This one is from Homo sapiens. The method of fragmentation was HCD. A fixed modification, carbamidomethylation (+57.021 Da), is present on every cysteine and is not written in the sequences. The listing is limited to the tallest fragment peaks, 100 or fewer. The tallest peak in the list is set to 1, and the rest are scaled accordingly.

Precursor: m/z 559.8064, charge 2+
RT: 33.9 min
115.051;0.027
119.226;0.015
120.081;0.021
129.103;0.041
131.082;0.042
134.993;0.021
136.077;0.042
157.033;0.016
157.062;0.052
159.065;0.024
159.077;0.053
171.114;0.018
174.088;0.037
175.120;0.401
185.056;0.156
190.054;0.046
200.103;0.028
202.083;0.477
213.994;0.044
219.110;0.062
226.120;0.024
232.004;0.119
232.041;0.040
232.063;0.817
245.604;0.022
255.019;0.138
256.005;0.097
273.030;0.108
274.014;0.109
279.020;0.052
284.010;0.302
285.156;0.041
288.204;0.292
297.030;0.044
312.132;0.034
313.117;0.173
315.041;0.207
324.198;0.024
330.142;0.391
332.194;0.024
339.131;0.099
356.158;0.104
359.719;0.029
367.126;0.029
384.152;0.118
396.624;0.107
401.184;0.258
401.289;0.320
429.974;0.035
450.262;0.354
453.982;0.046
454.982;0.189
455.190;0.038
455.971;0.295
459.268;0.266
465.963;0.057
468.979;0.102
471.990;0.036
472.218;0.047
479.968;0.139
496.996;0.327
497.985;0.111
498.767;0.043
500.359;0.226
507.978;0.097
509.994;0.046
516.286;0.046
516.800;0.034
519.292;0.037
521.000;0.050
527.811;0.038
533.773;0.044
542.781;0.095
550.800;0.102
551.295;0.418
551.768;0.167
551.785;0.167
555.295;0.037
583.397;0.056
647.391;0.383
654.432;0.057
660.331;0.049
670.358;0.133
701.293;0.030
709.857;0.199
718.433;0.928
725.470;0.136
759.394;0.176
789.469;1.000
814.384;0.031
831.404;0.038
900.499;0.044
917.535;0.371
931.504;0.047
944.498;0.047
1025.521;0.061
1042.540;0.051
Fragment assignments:
175.120: y1
288.204: y2
401.289: y3
500.359: y4
647.391: y5
324.198: y5^2+
718.433: y6
359.719: y6^2+
789.469: y7
917.535: y8
459.268: y8^2+
516.286: y9^2+
202.083: b2
330.142: b3
401.184: b4
472.218: b5
831.404: b8
944.498: b9
583.397: y5-64
654.432: y6-64
725.470: y7-64
900.499: y8-17
185.056: b2-17
312.132: b3-18
313.117: b3-17
384.152: b4-17
455.190: b5-17
701.293: b7-17
814.384: b8-17
174.088: a2
550.800: precursor-18^2+
551.295: precursor-17^2+
200.103: int QA
Possible sequences:
1. SNQAAM(+15.99)VLIR [99%]
Modifications: oxidation on M6
Chemical formula: C46H83N15O15S
Calculated monoisotopic mass: 1117.5914 Da
Intensity explained: 53%
Taxon: Homo sapiens